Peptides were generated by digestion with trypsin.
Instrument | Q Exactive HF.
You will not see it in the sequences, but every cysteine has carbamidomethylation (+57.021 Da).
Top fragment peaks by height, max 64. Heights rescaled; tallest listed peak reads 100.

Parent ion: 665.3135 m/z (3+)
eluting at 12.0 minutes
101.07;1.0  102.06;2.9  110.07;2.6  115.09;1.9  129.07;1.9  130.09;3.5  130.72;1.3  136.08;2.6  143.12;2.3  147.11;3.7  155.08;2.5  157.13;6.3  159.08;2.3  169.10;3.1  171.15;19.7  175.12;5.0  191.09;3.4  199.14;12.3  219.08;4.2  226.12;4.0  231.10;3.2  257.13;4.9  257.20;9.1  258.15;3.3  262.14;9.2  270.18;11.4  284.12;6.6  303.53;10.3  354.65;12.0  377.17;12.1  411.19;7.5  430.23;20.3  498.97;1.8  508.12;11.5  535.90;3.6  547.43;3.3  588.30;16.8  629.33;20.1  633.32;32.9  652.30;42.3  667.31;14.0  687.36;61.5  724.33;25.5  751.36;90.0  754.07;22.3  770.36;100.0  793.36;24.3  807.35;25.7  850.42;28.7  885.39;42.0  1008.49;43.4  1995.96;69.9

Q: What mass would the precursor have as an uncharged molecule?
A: The value is 1992.919 Da, the product of (m/z − 1.00728) and 3.

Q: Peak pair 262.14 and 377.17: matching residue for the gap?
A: The residue mass of aspartate (D) is 115.03, which matches the gap of 115.03.

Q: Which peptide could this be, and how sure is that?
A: M[+15.9949]ATEHGEITSAVVM[+15.9949]KDDK
Certainty: firm

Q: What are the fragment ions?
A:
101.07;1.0[none]  102.06;2.9[E immonium]  110.07;2.6[H immonium]  115.09;1.9[none]  129.07;1.9[none]  130.09;3.5[y1-NH3]  130.72;1.3[none]  136.08;2.6[none]  143.12;2.3[none]  147.11;3.7[y1]  155.08;2.5[b2-CH4SO]  157.13;6.3[none]  159.08;2.3[none]  169.10;3.1[none]  171.15;19.7[none]  175.12;5.0[none]  191.09;3.4[a2]  199.14;12.3[none]  219.08;4.2[b2]  226.12;4.0[none]  231.10;3.2[none]  257.13;4.9[none]  257.20;9.1[none]  258.15;3.3[none]  262.14;9.2[y2]  270.18;11.4[AVV internal]  284.12;6.6[none]  303.53;10.3[none]  354.65;12.0[none]  377.17;12.1[y3]  411.19;7.5[none]  430.23;20.3[none]  498.97;1.8[none]  508.12;11.5[none]  535.90;3.6[none]  547.43;3.3[none]  588.30;16.8[none]  629.33;20.1[none]  633.32;32.9[none]  652.30;42.3[y5]  667.31;14.0[none]  687.36;61.5[y6-CH4SO]  724.33;25.5[none]  751.36;90.0[y6]  754.07;22.3[none]  770.36;100.0[none]  793.36;24.3[none]  807.35;25.7[none]  850.42;28.7[y7]  885.39;42.0[b8]  1008.49;43.4[y9]  1995.96;69.9[none]